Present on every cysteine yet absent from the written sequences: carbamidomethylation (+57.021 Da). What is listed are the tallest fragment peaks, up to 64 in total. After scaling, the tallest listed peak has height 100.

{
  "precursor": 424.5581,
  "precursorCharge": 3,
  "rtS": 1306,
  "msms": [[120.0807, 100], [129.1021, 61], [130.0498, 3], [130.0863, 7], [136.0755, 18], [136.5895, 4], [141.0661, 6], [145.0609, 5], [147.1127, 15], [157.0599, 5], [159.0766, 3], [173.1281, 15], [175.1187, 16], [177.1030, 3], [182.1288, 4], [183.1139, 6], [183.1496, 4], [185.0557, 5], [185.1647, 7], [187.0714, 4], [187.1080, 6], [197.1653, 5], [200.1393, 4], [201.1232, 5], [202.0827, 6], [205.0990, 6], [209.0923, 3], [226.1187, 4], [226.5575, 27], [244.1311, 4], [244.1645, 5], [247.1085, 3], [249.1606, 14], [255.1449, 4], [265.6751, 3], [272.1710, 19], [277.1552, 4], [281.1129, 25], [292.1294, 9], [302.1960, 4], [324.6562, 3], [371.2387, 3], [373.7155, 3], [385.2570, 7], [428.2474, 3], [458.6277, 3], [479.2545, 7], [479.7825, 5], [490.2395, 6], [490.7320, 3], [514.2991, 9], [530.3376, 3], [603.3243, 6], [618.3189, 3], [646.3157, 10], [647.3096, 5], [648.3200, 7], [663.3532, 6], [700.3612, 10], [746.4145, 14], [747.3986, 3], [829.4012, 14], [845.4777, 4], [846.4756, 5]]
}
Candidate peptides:
  SNIKEGEELPR, tentative
  SNLKEGEELPR, tentative
The I/L forms fit the peaks equally well.
Precursor neutral mass: 1270.652 Da
Annotated peaks for the leading candidate: 175.1187 [y1] | 272.1710 [y2] | 136.5895 [y2^2] | 385.2570 [y3] | 514.2991 [y4] | 700.3612 [y6] | 829.4012 [y7] | 479.2545 [y8^2] | 202.0827 [b2] | 255.1449 [y2-NH3] | 185.0557 [b2-NH3]

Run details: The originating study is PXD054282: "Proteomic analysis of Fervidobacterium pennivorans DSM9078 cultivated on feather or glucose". Sample source (organism): Fervidobacterium pennivorans DSM 9078. The protein sample was treated with trypsin for digestion. Tandem mass spectra were obtained on Orbitrap Exploris 480.